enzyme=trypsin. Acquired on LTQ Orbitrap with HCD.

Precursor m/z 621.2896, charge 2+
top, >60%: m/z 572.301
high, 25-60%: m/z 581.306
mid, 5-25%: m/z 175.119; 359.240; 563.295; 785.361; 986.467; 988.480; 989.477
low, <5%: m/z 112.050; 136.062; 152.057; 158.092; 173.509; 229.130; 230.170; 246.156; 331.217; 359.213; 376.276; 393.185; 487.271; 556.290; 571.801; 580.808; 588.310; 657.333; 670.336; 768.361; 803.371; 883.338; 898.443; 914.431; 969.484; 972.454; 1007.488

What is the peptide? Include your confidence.
[+229.1629]-EQS[+79.9663]NDIAR
Est. probability: 99%

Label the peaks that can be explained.
572.301 (prec-H3PO4(2+)) | 785.361 (b5-H3PO4) | 359.240 (y3) | 175.119 (y1) | 230.170 (intact tag) | 359.213 (b1) | 898.443 (b6-H3PO4) | 556.290 (b3-H3PO4) | 229.130 (y2-NH3) | 969.484 (b7-H3PO4) | 588.310 (y5) | 246.156 (y2) | 883.338 (b5) | 158.092 (y1-NH3) | 487.271 (b2) | 331.217 (a1) | 670.336 (b4-H3PO4) | 657.333 (y6-H3PO4)

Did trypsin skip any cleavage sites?
No site was missed.

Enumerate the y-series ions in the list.
y1, y2, y3 and y5.